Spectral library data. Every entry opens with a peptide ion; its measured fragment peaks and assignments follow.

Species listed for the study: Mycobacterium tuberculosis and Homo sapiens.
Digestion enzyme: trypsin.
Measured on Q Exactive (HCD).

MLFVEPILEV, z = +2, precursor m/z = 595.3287
```text
	m/z 102.05, Int. 0.35 [immonium E]
	m/z 110.07, Int. 0.14
	m/z 118.09, Int. 0.41 [y1]
	m/z 120.08, Int. 0.66 [immonium F]
	m/z 123.08, Int. 0.15
	m/z 127.09, Int. 0.25
	m/z 129.10, Int. 0.20
	m/z 133.09, Int. 0.29
	m/z 136.08, Int. 0.39
	m/z 143.12, Int. 0.17
	m/z 147.04, Int. 0.66
	m/z 147.11, Int. 0.17
	m/z 155.08, Int. 0.15
	m/z 159.09, Int. 0.16
	m/z 171.11, Int. 0.12
	m/z 172.12, Int. 0.16
	m/z 175.12, Int. 0.19
	m/z 183.11, Int. 0.41
	m/z 183.15, Int. 0.33
	m/z 211.14, Int. 0.42
	m/z 215.14, Int. 0.27
	m/z 217.14, Int. 0.56 [a2]
	m/z 219.15, Int. 0.16
	m/z 224.10, Int. 0.15
	m/z 229.12, Int. 1.00 [y2-18]
	m/z 243.13, Int. 0.37
	m/z 245.13, Int. 0.38 [b2]
	m/z 287.05, Int. 0.28
	m/z 295.18, Int. 0.12
	m/z 324.23, Int. 0.24 [internal PIL]
	m/z 392.20, Int. 0.33 [b3]
	m/z 418.23, Int. 0.26
	m/z 453.27, Int. 0.12 [internal EPIL]
	m/z 489.27, Int. 0.17 [internal LFVE]
	m/z 491.27, Int. 0.14 [b4]
	m/z 620.31, Int. 0.23 [b5]
	m/z 699.40, Int. 0.18 [y6]
	m/z 700.40, Int. 0.33
	m/z 717.37, Int. 0.14 [b6]
	m/z 847.47, Int. 0.19
```
Conf.: secure

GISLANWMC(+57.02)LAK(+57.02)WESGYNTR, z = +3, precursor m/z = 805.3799
```text
	m/z 110.07, Int. 0.09
	m/z 120.08, Int. 0.35
	m/z 129.10, Int. 0.25
	m/z 130.06, Int. 0.11
	m/z 133.04, Int. 0.09 [immonium C(cam)]
	m/z 136.08, Int. 0.29 [immonium Y]
	m/z 141.10, Int. 0.11
	m/z 143.12, Int. 1.00 [a2]
	m/z 159.09, Int. 0.39 [immonium W]
	m/z 169.10, Int. 0.14
	m/z 171.11, Int. 0.51 [b2]
	m/z 173.13, Int. 0.41 [internal IS-28]
	m/z 175.12, Int. 0.16 [y1]
	m/z 186.12, Int. 0.15
	m/z 201.12, Int. 0.32 [internal IS]
	m/z 240.13, Int. 0.42 [b3-18]
	m/z 258.14, Int. 0.38 [b3]
	m/z 273.13, Int. 0.11 [internal NW-28]
	m/z 301.13, Int. 0.13 [internal NW]
	m/z 311.17, Int. 0.10
	m/z 329.18, Int. 0.09
	m/z 353.22, Int. 0.12 [b4-18]
	m/z 372.16, Int. 0.10 [internal ANW]
	m/z 400.25, Int. 0.14
	m/z 599.28, Int. 0.11 [y9^2+]
	m/z 610.29, Int. 0.18 [y5]
	m/z 634.34, Int. 0.13
	m/z 697.32, Int. 0.44 [y6]
	m/z 771.36, Int. 0.20 [y12^2+]
	m/z 826.37, Int. 0.38 [y7]
	m/z 836.88, Int. 0.21 [y13^2+]
	m/z 929.92, Int. 0.15 [y14^2+]
	m/z 986.94, Int. 0.14 [y15^2+]
	m/z 1004.52, Int. 0.11
	m/z 1012.45, Int. 0.73 [y8]
	m/z 1022.46, Int. 0.20 [y16^2+]
	m/z 1197.56, Int. 0.29 [y9]
	m/z 1268.60, Int. 0.27 [y10]
	m/z 1381.68, Int. 0.13 [y11]
	m/z 1541.71, Int. 0.12 [y12]
```
Conf.: probable

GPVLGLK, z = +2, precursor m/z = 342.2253
```text
	m/z 112.11, Int. 0.04
	m/z 120.08, Int. 0.11
	m/z 127.09, Int. 1.00 [a2]
	m/z 129.10, Int. 0.40 [y1-18]
	m/z 130.09, Int. 0.31 [y1-17]
	m/z 136.08, Int. 0.09
	m/z 143.12, Int. 0.12 [internal LG-28]
	m/z 144.08, Int. 0.05
	m/z 147.11, Int. 0.56 [y1]
	m/z 155.08, Int. 0.86 [b2]
	m/z 159.11, Int. 0.05
	m/z 169.13, Int. 0.28 [internal PV-28]
	m/z 171.11, Int. 0.07 [internal LG]
	m/z 175.12, Int. 0.19
	m/z 185.16, Int. 0.10 [internal VL-28]
	m/z 197.13, Int. 0.23 [internal PV]
	m/z 199.09, Int. 0.07
	m/z 199.18, Int. 0.04
	m/z 213.16, Int. 0.11 [internal VL]
	m/z 226.15, Int. 0.12 [a3]
	m/z 229.15, Int. 0.06
	m/z 234.14, Int. 0.04
	m/z 244.16, Int. 0.05
	m/z 254.15, Int. 0.14 [b3]
	m/z 256.16, Int. 0.05
	m/z 260.20, Int. 0.17 [y2]
	m/z 270.18, Int. 0.27 [internal VLG]
	m/z 271.18, Int. 0.06
	m/z 277.18, Int. 0.08
	m/z 288.20, Int. 0.06
	m/z 313.71, Int. 0.26 [y6^2+]
	m/z 317.22, Int. 0.48 [y3]
	m/z 355.27, Int. 0.09
	m/z 367.23, Int. 0.05 [b4]
	m/z 387.27, Int. 0.10
	m/z 416.26, Int. 0.13
	m/z 430.30, Int. 0.62 [y4]
	m/z 488.32, Int. 0.09
	m/z 529.37, Int. 0.59 [y5]
	m/z 571.35, Int. 0.12
```
Conf.: secure